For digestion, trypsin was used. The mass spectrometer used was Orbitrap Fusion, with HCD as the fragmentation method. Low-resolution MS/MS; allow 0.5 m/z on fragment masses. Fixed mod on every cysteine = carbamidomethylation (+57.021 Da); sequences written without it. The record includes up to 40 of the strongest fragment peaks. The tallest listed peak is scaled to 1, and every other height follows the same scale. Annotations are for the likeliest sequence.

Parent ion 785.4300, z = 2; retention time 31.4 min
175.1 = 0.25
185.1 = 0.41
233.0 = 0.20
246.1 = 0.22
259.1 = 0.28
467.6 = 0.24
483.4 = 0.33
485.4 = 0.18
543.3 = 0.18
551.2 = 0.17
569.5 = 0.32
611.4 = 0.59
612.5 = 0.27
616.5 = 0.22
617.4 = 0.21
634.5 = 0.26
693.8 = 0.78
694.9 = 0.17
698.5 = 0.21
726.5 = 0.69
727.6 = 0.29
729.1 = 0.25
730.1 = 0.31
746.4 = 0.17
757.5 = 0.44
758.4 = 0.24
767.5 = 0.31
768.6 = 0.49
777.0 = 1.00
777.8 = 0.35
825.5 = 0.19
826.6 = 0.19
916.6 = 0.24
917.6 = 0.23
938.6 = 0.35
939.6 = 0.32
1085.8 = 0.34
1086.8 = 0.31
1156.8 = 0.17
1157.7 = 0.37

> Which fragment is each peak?
693.8: y(12)++
726.5: y(6)
611.4: y(5)
185.1: b(2)
938.6: y(8)
1085.8: y(9)
483.4: y(4)
612.5: y(5) isotope
729.1: y(13)++
175.1: y(1)
698.5: b(13)++
825.5: y(7)
485.4: b(5)
543.3: y(9)++
1156.8: y(10)

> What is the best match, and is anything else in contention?
1. IATQAFLVDKGNHR, 0.99